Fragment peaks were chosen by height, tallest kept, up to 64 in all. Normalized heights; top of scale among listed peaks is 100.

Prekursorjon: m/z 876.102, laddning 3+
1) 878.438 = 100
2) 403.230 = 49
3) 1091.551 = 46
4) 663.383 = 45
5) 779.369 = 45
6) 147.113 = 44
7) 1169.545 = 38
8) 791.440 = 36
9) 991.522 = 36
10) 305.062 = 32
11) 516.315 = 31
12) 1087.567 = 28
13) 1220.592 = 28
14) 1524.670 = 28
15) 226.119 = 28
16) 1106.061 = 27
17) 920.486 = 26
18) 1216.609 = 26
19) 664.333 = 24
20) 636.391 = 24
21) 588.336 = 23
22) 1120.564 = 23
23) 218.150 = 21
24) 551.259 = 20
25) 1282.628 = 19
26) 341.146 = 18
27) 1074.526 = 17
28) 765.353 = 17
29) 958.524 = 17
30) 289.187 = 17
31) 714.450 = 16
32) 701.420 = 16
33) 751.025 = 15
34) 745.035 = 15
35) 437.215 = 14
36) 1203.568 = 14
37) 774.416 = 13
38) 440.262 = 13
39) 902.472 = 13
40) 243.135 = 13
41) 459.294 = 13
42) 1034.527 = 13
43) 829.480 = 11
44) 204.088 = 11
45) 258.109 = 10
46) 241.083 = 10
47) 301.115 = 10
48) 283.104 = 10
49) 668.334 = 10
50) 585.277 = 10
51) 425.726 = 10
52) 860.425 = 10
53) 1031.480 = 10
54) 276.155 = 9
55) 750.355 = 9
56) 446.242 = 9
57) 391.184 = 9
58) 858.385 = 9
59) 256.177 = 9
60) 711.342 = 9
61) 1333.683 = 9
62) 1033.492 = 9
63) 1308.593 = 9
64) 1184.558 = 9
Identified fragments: y1+ 147.113, y4+ 459.294, y5+ 588.336, y6+ 701.420, y7+ 829.480, y8+ 958.524, y9+ 1087.567, y10+ 1216.609, b2+ 256.177, b4+ 440.262, b11+ 1169.545, b11++ 585.277, b12+ 1282.628
First choice: RVPSPVSSEDDLQEEEQLEQAIK
Confidence in the match: 0.99
Also possible: n/a
Mods: none
Calculated mass: 2625.2770 Da
Share of listed intensity explained: 20%
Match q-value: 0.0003
From protein: Secretogranin-2 (Scg2, Q03517)
Protein positions: 526-548
Stretches of unproven order: R1-V2, P3-S4, P5-D11, Q20-I22

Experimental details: organism=Mus musculus. Recorded for this sample: material: cerebrospinal fluid. Enzymatic digestion was performed using trypsin. The mass spectrometer used was Q Exactive HF, with HCD as the fragmentation method.